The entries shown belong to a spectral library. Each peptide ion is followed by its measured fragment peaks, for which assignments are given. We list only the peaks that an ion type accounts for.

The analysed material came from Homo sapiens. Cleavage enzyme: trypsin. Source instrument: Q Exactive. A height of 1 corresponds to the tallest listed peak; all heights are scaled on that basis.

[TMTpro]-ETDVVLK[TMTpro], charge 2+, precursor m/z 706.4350
• 406.261 -> 0.102 (a1)
• 434.257 -> 0.344 (b1)
• 451.319 -> 0.887 (y1)
• 535.298 -> 0.069 (b2)
• 564.403 -> 0.561 (y2)
• 650.331 -> 1.000 (b3)
• 663.472 -> 0.481 (y3)
• 749.398 -> 0.741 (b4)
• 762.537 -> 0.461 (y4)
• 848.466 -> 0.711 (b5)
• 961.548 -> 0.514 (b6)
• 978.610 -> 0.287 (y6)
Certainty: very high

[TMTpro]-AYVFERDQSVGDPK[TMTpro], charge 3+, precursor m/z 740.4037
• 305.214 -> 0.053 (cleaved tag)
• 376.247 -> 0.062 (b1)
• 451.320 -> 0.060 (y1)
• 539.315 -> 0.041 (b2)
• 548.373 -> 1.000 (y2)
• 638.383 -> 0.059 (b3)
• 720.420 -> 0.064 (y4)
• 785.450 -> 0.040 (b4)
• 836.418 -> 0.562 (b12++)
• 914.495 -> 0.041 (b5)
• 1671.831 -> 0.503 (b12)
Certainty: very high